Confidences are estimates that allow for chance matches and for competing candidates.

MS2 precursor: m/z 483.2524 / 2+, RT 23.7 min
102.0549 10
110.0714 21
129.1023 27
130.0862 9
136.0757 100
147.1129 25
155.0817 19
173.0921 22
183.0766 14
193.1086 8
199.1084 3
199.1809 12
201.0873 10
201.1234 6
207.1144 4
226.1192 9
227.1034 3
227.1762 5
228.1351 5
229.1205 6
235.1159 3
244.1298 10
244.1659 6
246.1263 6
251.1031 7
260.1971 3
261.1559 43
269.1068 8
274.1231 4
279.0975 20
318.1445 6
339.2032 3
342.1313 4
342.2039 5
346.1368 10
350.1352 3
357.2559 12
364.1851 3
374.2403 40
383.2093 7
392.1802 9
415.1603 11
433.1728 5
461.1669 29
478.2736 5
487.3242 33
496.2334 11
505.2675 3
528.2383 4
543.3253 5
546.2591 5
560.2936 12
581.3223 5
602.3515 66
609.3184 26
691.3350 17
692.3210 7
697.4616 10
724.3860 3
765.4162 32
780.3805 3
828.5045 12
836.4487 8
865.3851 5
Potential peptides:
1. EAYDILNK (confidence 99%)
Modified residues: none; Formula: C43H68N10O15; Calculated monoisotopic mass: 964.4866 Da; Mass error: +3.8 ppm; Matched intensity: 68%; Source protein: Inorganic pyrophosphatase (ppa, F0RD79); Position in protein: 150-157; Taxon: Cellulophaga lytica
Annotated peaks: {"102.0549": "a1+", "129.1023": "y1-H2O+", "130.0862": "y1-NH3+", "136.0757": "immonium Y", "147.1129": "y1+", "173.0921": "a2+", "183.0766": "b2-H2O+", "199.1809": "internal IL-CO", "201.0873": "b2+", "201.1234": "internal DI-CO", "227.1762": "internal IL", "228.1351": "internal LN", "229.1205": "internal DI", "244.1298": "y2-NH3+", "244.1659": "y4++", "251.1031": "internal YD-CO", "261.1559": "y2+", "279.0975": "internal YD", "342.2039": "internal DIL", "346.1368": "b3-H2O+", "350.1352": "internal AYD", "374.2403": "y3+", "383.2093": "y6++", "392.1802": "internal YDI", "461.1669": "b4-H2O+", "487.3242": "y4+", "505.2675": "internal YDIL", "602.3515": "y5+", "765.4162": "y6+", "836.4487": "y7+"}
Probable second peptide in the scan: HMLNIPIK, charge 2, m/z 483.29; its peaks: y2+ 260.1971, b2+ 269.1068, b4+ 496.2334, b5+ 609.3184, y6+ 697.4616, y7+ 828.5045

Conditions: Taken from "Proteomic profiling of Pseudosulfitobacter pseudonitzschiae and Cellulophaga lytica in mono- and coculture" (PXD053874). The study covers Cellulophaga lytica and Pseudosulfitobacter pseudonitzschiae. Sample details: material: cells from agar colonies; medium: RMAR agar (1.2% agar). Proteolysis: trypsin. Fragmentation was carried out by HCD, with Orbitrap Exploris 480 as the instrument.